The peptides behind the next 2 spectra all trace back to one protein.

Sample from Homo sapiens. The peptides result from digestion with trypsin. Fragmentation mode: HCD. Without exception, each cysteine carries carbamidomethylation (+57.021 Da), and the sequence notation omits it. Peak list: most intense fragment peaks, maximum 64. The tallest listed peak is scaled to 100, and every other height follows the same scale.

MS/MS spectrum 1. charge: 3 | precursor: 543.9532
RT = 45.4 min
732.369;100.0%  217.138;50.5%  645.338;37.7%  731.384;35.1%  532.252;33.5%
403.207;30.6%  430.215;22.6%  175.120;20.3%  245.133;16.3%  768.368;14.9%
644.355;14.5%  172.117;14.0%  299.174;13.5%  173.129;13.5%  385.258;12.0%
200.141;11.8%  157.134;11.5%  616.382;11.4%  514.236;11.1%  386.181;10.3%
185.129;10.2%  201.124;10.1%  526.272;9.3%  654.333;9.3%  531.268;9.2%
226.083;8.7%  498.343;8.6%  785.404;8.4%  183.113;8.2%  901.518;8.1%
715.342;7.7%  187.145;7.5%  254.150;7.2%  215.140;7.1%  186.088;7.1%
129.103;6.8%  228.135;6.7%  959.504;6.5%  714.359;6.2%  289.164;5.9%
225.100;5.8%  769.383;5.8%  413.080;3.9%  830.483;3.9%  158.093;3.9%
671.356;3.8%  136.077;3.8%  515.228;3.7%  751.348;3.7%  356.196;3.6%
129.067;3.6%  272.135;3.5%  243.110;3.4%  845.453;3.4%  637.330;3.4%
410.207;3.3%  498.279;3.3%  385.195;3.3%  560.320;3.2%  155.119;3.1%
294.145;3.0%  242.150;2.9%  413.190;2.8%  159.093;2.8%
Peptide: MLANLQNISLQ(+0.98)NNR (confidence 99%)
Peak labels:
732.369;100.0%[y6]  217.138;50.5%[a2]  645.338;37.7%[y5]  731.384;35.1%[unknown]  532.252;33.5%[y4]
403.207;30.6%[y3]  430.215;22.6%[b4]  175.120;20.3%[y1]  245.133;16.3%[b2]  768.368;14.9%[unknown]
644.355;14.5%[unknown]  172.117;14.0%[unknown]  299.174;13.5%[int LAN]  173.129;13.5%[int IS-CO]  385.258;12.0%[unknown]
200.141;11.8%[int NL-CO]  157.134;11.5%[int LA-CO]  616.382;11.4%[unknown]  514.236;11.1%[unknown]  386.181;10.3%[y3-NH3]
185.129;10.2%[int LA]  201.124;10.1%[int IS]  526.272;9.3%[b5-NH3]  654.333;9.3%[b6-NH3]  531.268;9.2%[unknown]
226.083;8.7%[unknown]  498.343;8.6%[unknown]  785.404;8.4%[b7]  183.113;8.2%[int IS-H2O]  901.518;8.1%[unknown]
715.342;7.7%[y6-NH3]  187.145;7.5%[unknown]  254.150;7.2%[unknown]  215.140;7.1%[unknown]  186.088;7.1%[int AN]
129.103;6.8%[unknown]  228.135;6.7%[int NL]  959.504;6.5%[y8]  714.359;6.2%[y6-H2O]  289.164;5.9%[y2]
225.100;5.8%[unknown]  769.383;5.8%[unknown]  413.080;3.9%[unknown]  830.483;3.9%[unknown]  158.093;3.9%[y1-NH3]
671.356;3.8%[b6]  136.077;3.8%[unknown]  515.228;3.7%[y4-NH3]  751.348;3.7%[unknown]  356.196;3.6%[int NLQ]
129.067;3.6%[unknown]  272.135;3.5%[y2-NH3]  243.110;3.4%[int QN]  845.453;3.4%[y7]  637.330;3.4%[unknown]
410.207;3.3%[unknown]  498.279;3.3%[unknown]  385.195;3.3%[y3-H2O]  560.320;3.2%[unknown]  155.119;3.1%[unknown]
294.145;3.0%[unknown]  242.150;2.9%[int LQ]  413.190;2.8%[b4-NH3]  159.093;2.8%[unknown]

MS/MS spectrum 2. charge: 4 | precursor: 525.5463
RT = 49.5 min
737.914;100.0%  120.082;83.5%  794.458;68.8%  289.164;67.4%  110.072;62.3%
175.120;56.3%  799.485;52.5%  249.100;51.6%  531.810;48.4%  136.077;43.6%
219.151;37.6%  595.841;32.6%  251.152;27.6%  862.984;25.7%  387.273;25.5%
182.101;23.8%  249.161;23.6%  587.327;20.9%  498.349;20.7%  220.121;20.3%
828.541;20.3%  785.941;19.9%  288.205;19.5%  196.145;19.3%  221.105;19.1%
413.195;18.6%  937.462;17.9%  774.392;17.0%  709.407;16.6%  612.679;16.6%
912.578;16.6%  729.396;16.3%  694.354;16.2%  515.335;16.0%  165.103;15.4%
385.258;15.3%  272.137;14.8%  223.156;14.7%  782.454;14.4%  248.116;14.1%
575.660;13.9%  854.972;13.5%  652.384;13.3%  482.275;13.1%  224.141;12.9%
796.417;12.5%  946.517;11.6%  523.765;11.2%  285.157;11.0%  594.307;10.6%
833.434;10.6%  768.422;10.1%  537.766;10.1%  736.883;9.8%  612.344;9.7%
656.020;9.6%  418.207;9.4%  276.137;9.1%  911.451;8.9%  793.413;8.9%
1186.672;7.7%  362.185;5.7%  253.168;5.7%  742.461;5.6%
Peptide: VFQHLGNLQVLRLYENR (confidence 99%)
Peak labels:
737.914;100.0%[y12^2+]  120.082;83.5%[imm(F)]  794.458;68.8%[y13^2+]  289.164;67.4%[y2]  110.072;62.3%[imm(H)]
175.120;56.3%[y1]  799.485;52.5%[unknown]  249.100;51.6%[unknown]  531.810;48.4%[y8^2+]  136.077;43.6%[imm(Y)]
219.151;37.6%[a2]  595.841;32.6%[y9^2+]  251.152;27.6%[int HL]  862.984;25.7%[y14^2+]  387.273;25.5%[unknown]
182.101;23.8%[unknown]  249.161;23.6%[unknown]  587.327;20.9%[y9-NH3^2+]  498.349;20.7%[unknown]  220.121;20.3%[unknown]
828.541;20.3%[unknown]  785.941;19.9%[y13-NH3^2+]  288.205;19.5%[unknown]  196.145;19.3%[unknown]  221.105;19.1%[unknown]
413.195;18.6%[int FQH]  937.462;17.9%[unknown]  774.392;17.0%[unknown]  709.407;16.6%[y11^2+]  612.679;16.6%[unknown]
912.578;16.6%[unknown]  729.396;16.3%[y12-NH3^2+]  694.354;16.2%[y5]  515.335;16.0%[unknown]  165.103;15.4%[unknown]
385.258;15.3%[unknown]  272.137;14.8%[y2-NH3]  223.156;14.7%[int HL-CO]  782.454;14.4%[unknown]  248.116;14.1%[unknown]
575.660;13.9%[y14^3+]  854.972;13.5%[unknown]  652.384;13.3%[y10^2+]  482.275;13.1%[y7^2+]  224.141;12.9%[unknown]
796.417;12.5%[b7]  946.517;11.6%[y7-NH3]  523.765;11.2%[unknown]  285.157;11.0%[int LGN]  594.307;10.6%[unknown]
833.434;10.6%[y6-NH3]  768.422;10.1%[a7]  537.766;10.1%[unknown]  736.883;9.8%[unknown]  612.344;9.7%[unknown]
656.020;9.6%[unknown]  418.207;9.4%[y3]  276.137;9.1%[int FQ]  911.451;8.9%[unknown]  793.413;8.9%[unknown]
1186.672;7.7%[unknown]  362.185;5.7%[unknown]  253.168;5.7%[unknown]  742.461;5.6%[unknown]

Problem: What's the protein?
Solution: Leucine-rich repeat-containing protein 15 (LRRC15, Q8TF66).

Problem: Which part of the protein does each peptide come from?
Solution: VFQHLGNLQVLRLYENR (192-208), MLANLQNISLQNNR (363-376).

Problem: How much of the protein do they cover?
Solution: That is 31 of 581 residues, so 5%.